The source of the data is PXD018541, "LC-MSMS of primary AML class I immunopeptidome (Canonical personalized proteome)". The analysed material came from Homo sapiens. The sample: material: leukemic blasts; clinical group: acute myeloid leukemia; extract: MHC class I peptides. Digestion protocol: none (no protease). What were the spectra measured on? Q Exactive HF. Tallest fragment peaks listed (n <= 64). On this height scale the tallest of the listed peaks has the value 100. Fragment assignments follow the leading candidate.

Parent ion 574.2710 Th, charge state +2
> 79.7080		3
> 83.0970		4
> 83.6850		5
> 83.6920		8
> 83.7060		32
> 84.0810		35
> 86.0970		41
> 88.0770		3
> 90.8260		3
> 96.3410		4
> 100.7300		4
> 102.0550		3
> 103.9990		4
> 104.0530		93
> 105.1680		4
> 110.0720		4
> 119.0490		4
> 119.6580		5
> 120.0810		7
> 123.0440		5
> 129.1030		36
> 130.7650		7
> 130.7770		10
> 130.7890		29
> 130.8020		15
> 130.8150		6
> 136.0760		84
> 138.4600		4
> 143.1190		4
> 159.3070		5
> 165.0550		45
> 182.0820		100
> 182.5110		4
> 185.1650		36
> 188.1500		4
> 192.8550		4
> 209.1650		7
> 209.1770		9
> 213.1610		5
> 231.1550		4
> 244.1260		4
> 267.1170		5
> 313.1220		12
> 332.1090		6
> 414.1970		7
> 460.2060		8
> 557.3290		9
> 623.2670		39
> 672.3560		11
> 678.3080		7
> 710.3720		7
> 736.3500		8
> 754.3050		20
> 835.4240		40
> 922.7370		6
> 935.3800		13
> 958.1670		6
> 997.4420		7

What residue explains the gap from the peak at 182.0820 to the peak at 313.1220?
Subtraction gives 131.0400, which matches the residue mass of methionine (M) (131.0405).

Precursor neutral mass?
1146.527 Da, obtained as 2 × (m/z − 1.00728).

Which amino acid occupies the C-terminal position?
Tyrosine [Y].

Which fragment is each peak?
- 84.0810: Imm-K-NH3
- 86.0970: Imm-L/I
- 102.0550: Imm-E
- 104.0530: Imm-M
- 136.0760: Imm-Y
- 182.0820: y1
- 185.1650: a2
- 213.1610: b2
- 313.1220: y2
- 332.1090: int SED
- 460.2060: int KSED
- 557.3290: b5
- 672.3560: b6
- 835.4240: b7
- 935.3800: y7

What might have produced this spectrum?
VIKSEDYMY, 0.99

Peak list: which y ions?
y1, y2 and y7.

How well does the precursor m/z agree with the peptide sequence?
Theoretical m/z = 574.2706, thus error = +0.6 ppm.

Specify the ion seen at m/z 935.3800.
m/z 935.3800 = y7; the last 7 residues (KSEDYMY), charge 1+.

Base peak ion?
Ion: y1. m/z: 182.0820. Corresponds to the last residue (Y), charge 1+.